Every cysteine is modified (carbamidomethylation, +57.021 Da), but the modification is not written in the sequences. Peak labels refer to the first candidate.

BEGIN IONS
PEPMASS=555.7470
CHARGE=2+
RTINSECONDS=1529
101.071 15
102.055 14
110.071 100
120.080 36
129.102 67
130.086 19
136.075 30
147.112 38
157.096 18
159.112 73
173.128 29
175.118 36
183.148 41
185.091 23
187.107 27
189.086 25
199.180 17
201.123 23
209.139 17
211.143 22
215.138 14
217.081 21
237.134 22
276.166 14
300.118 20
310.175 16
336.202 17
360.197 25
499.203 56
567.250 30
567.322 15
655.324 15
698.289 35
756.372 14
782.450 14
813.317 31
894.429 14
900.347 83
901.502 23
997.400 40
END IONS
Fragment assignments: 175.118 (y1 +R), 567.250 (y5), 698.289 (y6 +M), 813.317 (y7 +D), 900.347 (y8 +S), 997.400 (y9 +P), 499.203 (y9++), 211.143 (b2 +IP), 183.148 (a2), 300.118 (int(PSD)), 136.075 (Y immonium)
Candidate peptides:
  IPSDMGYGDR, 99%
Calculated monoisotopic mass: 1109.4812 Da; Mass error: -1.5 ppm; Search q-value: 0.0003; Residues whose order the peaks leave open: G6-D9

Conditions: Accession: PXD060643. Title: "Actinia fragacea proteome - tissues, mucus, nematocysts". Sample species: Actinia fragacea. Sample details: extract: SDT buffer protein extract, trypsin digest. Digested with trypsin. Mass spectrometer: Q Exactive HF. Fragmentation method: HCD.